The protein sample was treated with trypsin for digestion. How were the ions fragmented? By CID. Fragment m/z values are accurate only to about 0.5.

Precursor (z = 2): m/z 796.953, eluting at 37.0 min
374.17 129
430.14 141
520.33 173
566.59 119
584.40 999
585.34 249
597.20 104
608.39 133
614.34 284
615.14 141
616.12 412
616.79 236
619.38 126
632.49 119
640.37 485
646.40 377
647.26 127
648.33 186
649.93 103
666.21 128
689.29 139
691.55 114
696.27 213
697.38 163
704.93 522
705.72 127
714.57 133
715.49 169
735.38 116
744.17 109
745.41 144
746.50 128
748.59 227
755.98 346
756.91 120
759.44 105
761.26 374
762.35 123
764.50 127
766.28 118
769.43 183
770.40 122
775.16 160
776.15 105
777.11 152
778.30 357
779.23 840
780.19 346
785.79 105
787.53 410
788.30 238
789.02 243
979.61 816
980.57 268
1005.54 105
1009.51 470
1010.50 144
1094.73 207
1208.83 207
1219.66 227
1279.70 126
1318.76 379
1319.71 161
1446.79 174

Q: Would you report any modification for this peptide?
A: No, there is none to report.

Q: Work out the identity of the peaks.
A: 374.17 (y3), 584.40 (y5), 979.61 (y9), 1094.73 (y10), 1208.83 (y11), 1279.70 (y12), 640.37 (y12^2+), 704.93 (y13^2+), 614.34 (b6), 1009.51 (b10), 1219.66 (b12), 1318.76 (b13), 1446.79 (b14), 597.20 (b6-NH3), 787.53 (prec-H2O^2+), 585.34 (y5 M+1), 615.14 (b6 M+1), 980.57 (y9 M+1), 1010.50 (b10 M+1), 1319.71 (b13 M+1)

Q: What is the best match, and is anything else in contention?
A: AIEANDGKPLPLVQK, probability 0.99

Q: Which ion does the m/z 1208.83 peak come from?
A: Peak m/z 1208.83 -> y11: the last 11 residues (NDGKPLPLVQK), charge 1+.

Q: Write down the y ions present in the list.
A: y3, y5, y9, y10, y11, y12 and y13.